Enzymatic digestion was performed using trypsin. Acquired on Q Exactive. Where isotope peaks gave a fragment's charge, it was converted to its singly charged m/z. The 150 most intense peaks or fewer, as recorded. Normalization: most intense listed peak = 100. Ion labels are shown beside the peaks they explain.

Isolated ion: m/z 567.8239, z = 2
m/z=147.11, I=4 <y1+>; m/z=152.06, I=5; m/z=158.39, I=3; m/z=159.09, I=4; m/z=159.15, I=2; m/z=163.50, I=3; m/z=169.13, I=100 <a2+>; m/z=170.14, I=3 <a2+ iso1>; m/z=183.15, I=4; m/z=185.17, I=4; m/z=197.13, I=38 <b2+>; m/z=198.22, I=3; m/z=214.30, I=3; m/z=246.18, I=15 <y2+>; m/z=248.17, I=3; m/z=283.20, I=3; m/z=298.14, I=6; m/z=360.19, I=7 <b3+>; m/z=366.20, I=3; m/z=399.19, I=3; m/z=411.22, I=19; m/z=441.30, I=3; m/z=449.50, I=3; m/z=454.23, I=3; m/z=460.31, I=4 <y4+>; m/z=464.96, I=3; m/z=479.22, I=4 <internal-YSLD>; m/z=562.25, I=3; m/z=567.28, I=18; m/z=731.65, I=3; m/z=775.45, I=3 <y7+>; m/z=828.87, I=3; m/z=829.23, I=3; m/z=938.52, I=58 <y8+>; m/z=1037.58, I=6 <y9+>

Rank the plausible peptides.
PVYSLDTIVK
Conf.: 0.99
Alternatives: none in contention